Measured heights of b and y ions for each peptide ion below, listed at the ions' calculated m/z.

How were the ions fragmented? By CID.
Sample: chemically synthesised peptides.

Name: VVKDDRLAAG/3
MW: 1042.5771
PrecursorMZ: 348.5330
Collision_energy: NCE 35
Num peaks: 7
147.0764 5 y2
199.1441 10 b2
413.7427 3 b7 2+
423.2274 25 y8 2+
449.2613 32 b8 2+
472.7616 21 y9 2+
484.7798 100 b9 2+

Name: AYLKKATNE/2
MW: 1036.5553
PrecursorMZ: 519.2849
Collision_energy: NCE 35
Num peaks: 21
148.0604 3 y1
235.1077 54 b2
262.1034 11 y2
281.6452 1 y5 2+
338.2130 2 b6 2+
345.6927 4 y6 2+
348.1918 14 b3
363.1510 6 y3
388.7369 5 b7 2+
402.2347 100 y7 2+
434.1881 6 y4
445.7584 50 b8 2+
476.2867 13 b4
483.7664 39 y8 2+
562.2831 45 y5
604.3817 8 b5
675.4188 13 b6
690.3781 69 y6
776.4665 17 b7
803.4622 74 y7
890.5094 9 b8

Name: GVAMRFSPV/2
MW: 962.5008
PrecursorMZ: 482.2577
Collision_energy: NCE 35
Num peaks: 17
157.0972 7 b2
215.1390 69 y2
228.1343 5 b3
302.1711 8 y3
359.1747 2 b4
375.1918 1 b7 2+
404.2127 28 y7 2+
423.7182 32 b8 2+
449.2395 6 y4
453.7469 3 y8 2+
515.2759 11 b5
605.3406 7 y5
662.3443 10 b6
736.3810 11 y6
749.3763 100 b7
807.4182 35 y7
846.4291 3 b8

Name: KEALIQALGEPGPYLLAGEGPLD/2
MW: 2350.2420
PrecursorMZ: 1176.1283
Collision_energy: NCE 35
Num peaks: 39
344.1816 2 y3
401.2031 4 y4
442.2660 1 b4
530.2457 2 y5
555.3501 6 b5
587.2672 8 y6
658.3043 7 y7
683.4086 5 b6
754.4457 7 b7
771.3883 7 y8
790.9377 2 b15 2+
867.5298 26 b8
882.9984 3 b17 2+
884.4724 3 y9
911.5091 2 b18 2+
924.5513 12 b9
976.0304 4 b19 2+
1004.5411 3 b20 2+
1047.5356 1 y10
1053.0675 3 b21 2+
1053.5939 96 b10
1109.6095 20 b22 2+
1144.5885 7 y11
1150.6466 3 b11
1201.6100 2 y12
1207.6681 5 b12
1298.6627 100 y13
1427.7053 7 y14
1467.7842 6 b14
1484.7268 31 y15
1580.8683 11 b15
1597.8108 8 y16
1668.8479 6 y17
1693.9524 15 b16
1764.9895 18 b17
1796.9065 5 y18
1822.0109 3 b18
1909.9906 2 y19
1951.0535 10 b19

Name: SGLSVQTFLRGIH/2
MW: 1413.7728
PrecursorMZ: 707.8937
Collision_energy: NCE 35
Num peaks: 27
258.1448 1 b3
269.1608 1 y2
326.1823 7 y3
345.1768 6 b4
444.2453 4 b5
482.2834 19 y4
486.2747 4 y8 2+
535.8089 6 y9 2+
545.3062 5 b10 2+
572.3038 7 b6
573.8170 6 b11 2+
579.3250 34 y10 2+
595.3674 19 y5
630.3589 4 b12 2+
635.8669 13 y11 2+
664.3777 10 y12 2+
673.3515 4 b7
742.4359 22 y6
820.4199 2 b8
843.4835 43 y7
933.5040 3 b9
971.5421 55 y8
1070.6106 10 y9
1089.6051 20 b10
1146.6266 9 b11
1157.6426 8 y10
1259.7107 100 b12

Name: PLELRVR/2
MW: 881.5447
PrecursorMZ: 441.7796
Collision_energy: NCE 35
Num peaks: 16
175.1190 61 y1
211.1441 41 b2
272.1899 100 y4 2+
274.1874 22 y2
305.1896 3 b5 2+
336.7112 31 y5 2+
340.1867 39 b3
354.7238 7 b6 2+
393.2532 32 y6 2+
430.2885 22 y3
453.2708 5 b4
543.3726 53 y4
609.3719 39 b5
672.4152 51 y5
708.4403 42 b6
785.4992 12 y6

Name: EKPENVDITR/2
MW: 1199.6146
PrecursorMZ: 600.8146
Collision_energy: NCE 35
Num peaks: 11
276.1666 3 y2
389.2507 15 y3
472.2458 52 y8 2+
484.2402 1 b4
504.2776 13 y4
536.2933 12 y9 2+
603.3461 4 y5
717.3890 12 y6
812.3785 4 b7
846.4316 4 y7
943.4843 100 y8

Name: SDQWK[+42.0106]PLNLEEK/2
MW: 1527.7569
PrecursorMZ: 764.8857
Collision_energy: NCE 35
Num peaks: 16
331.1248 3 b3
405.1980 2 y3
517.2042 9 b4
518.2820 5 y4
599.8270 5 y9 2+
632.3250 5 y5
663.8563 9 y10 2+
687.3097 49 b5
842.4618 100 y7
897.4465 3 b7
1011.4894 3 b8
1012.5673 21 y8
1124.5735 3 b9
1198.6466 8 y9
1253.6161 2 b10
1382.6587 2 b11

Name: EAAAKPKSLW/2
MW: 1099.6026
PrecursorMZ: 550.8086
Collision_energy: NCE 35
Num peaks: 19
201.0870 4 b2
205.0972 15 y1
272.1241 4 b3
318.1812 4 y2
343.1612 4 b4
348.7056 3 b7 2+
415.2502 1 y7 2+
448.7636 9 b9 2+
450.7687 26 y8 2+
471.2562 3 b5
486.2873 100 y9 2+
533.3082 19 y4
630.3610 35 y5
696.4039 7 b7
758.4559 12 y6
783.4359 1 b8
829.4930 9 y7
896.5200 15 b9
900.5302 7 y8